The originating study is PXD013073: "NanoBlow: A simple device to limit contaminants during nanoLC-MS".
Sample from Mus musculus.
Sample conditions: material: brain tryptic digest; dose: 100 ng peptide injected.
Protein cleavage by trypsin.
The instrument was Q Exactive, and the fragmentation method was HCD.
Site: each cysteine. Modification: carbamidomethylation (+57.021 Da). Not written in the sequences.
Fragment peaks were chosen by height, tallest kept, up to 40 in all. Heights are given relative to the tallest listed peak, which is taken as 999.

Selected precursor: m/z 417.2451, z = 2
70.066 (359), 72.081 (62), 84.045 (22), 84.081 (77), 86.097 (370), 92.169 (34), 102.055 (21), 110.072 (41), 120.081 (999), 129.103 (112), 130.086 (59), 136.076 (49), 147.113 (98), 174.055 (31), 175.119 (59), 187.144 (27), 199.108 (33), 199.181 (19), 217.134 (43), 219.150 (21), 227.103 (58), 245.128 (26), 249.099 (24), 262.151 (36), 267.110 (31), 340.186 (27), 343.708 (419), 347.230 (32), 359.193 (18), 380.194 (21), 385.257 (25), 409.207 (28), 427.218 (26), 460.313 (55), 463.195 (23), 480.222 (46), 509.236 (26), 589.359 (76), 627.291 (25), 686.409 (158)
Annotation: 147.11 y1 +K | 347.23 y3 +SL | 460.31 y4 +L | 589.36 y5 +E | 686.41 y6 +P | 343.71 y6(2+) | 245.13 b2 +FP | 129.10 y1-H2O | 130.09 y1-NH3 | 217.13 a2 | 199.11 PE-CO internal | 227.10 PE internal | 340.19 PEL internal | 427.22 PELS internal | 70.07 Imm-P | 84.05 Imm-E-H2O | 84.08 Imm-K-NH3 | 86.10 Imm-L/I | 102.06 Imm-E | 120.08 Imm-F
Possible identities: {"FPELSLK": "high, 99%"}
PTMs: none
Theoretical neutral mass: 832.4695 Da
Mass error: +7.4 ppm
From protein: Deaminated glutathione amidase (Nit1, Q8VDK1)
Observed mass: 832.476 Da
Order not shown by the fragments: S5-L6